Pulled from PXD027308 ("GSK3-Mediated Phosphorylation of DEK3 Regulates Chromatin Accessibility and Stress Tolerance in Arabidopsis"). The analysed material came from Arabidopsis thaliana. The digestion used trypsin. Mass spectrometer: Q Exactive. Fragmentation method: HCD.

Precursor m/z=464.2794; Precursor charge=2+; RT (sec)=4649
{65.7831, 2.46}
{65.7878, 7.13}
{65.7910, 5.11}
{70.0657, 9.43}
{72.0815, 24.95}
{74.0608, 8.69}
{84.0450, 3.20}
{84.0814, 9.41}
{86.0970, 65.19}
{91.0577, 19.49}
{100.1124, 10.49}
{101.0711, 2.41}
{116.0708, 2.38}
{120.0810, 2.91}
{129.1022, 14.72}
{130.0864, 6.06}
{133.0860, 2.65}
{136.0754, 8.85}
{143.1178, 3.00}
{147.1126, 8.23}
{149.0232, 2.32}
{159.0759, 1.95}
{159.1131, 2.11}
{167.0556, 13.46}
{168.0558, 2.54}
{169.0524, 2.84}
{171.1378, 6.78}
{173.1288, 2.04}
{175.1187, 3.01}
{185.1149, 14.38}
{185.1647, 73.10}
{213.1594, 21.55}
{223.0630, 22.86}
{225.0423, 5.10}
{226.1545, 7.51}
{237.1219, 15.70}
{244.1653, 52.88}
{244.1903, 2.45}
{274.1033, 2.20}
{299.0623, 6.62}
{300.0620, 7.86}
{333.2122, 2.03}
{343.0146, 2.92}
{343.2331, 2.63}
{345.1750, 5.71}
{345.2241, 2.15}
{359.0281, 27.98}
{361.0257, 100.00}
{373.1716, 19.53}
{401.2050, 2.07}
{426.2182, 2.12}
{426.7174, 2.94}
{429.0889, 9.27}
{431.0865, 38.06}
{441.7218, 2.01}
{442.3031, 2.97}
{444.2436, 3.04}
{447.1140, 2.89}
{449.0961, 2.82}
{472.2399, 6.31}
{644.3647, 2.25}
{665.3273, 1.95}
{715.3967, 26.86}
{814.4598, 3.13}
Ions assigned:
70.0657	P immonium
72.0815	V immonium
84.0814	K-NH3 immonium
86.0970	L/I immonium
129.1022	y1-H2O
130.0864	y1-NH3
147.1126	y1
185.1647	a2
213.1594	b2
226.1545	y2-H2O
244.1653	y2
274.1033	int. ASD
343.2331	y3
373.1716	int. VASD
401.2050	int. SDVV
442.3031	y4
644.3647	y6
715.3967	y7
814.4598	y8
First choice: LVASDVVPK
Confidence in the match: 99%
Elemental formula: C42H74N10O13; Intensity explained: 47%; Bonds covered: 7 of 8; Protein: Sister-chromatid cohesion protein 3 (SCC3, O82265); Location: 839-847; Taxon: Arabidopsis thaliana; Observed mass: 926.544 Da